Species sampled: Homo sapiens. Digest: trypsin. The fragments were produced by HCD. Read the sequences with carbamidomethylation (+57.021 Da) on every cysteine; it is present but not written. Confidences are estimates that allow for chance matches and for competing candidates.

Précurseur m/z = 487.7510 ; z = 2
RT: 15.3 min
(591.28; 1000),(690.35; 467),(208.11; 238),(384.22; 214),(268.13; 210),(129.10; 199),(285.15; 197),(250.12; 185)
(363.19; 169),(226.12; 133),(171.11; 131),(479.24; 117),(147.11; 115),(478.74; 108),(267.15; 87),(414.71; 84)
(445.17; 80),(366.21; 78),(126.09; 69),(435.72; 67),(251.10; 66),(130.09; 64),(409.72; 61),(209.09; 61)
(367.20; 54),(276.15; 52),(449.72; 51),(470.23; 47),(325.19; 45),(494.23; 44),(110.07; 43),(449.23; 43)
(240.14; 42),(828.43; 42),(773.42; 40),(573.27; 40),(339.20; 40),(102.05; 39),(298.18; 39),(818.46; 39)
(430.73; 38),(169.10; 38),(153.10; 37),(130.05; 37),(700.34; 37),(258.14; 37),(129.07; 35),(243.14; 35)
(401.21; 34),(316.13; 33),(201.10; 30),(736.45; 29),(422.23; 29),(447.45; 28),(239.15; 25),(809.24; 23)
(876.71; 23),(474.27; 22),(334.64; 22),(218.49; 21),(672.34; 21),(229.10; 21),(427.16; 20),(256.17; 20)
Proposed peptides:
1) [Acetyl]-NKVPMSEK (confidence 99%)
Formula: C41H71N11O14S
Taxon: Homo sapiens
Assigned peaks:
(591.28; 1000) (y5),(690.35; 467) (y6),(208.11; 238) (none),(384.22; 214) (b3),(268.13; 210) (b2-NH3),(129.10; 199) (y1-H2O),(285.15; 197) (b2),(250.12; 185) (none)
(363.19; 169) (y3),(226.12; 133) (none),(171.11; 131) (none),(479.24; 117) (prec-NH3++),(147.11; 115) (y1),(478.74; 108) (prec-H2O++),(267.15; 87) (b2-H2O),(414.71; 84) (none)
(445.17; 80) (internal PMSE),(366.21; 78) (b3-H2O),(126.09; 69) (none),(435.72; 67) (none),(251.10; 66) (none),(130.09; 64) (y1-NH3),(409.72; 61) (y7++),(209.09; 61) (none)
(367.20; 54) (b3-NH3),(276.15; 52) (y2),(449.72; 51) (none),(470.23; 47) (none),(325.19; 45) (none),(494.23; 44) (y4),(110.07; 43) (none),(449.23; 43) (none)
(240.14; 42) (none),(828.43; 42) (none),(773.42; 40) (none),(573.27; 40) (y5-H2O),(339.20; 40) (none),(102.05; 39) (immonium E),(298.18; 39) (none),(818.46; 39) (none)
(430.73; 38) (none),(169.10; 38) (none),(153.10; 37) (none),(130.05; 37) (none),(700.34; 37) (none),(258.14; 37) (y2-H2O),(129.07; 35) (a1),(243.14; 35) (none)
(401.21; 34) (y7-NH3++),(316.13; 33) (internal PMS),(201.10; 30) (internal PM-CO),(736.45; 29) (none),(422.23; 29) (none),(447.45; 28) (none),(239.15; 25) (none),(809.24; 23) (none)
(876.71; 23) (none),(474.27; 22) (none),(334.64; 22) (none),(218.49; 21) (none),(672.34; 21) (none),(229.10; 21) (internal PM),(427.16; 20) (none),(256.17; 20) (none)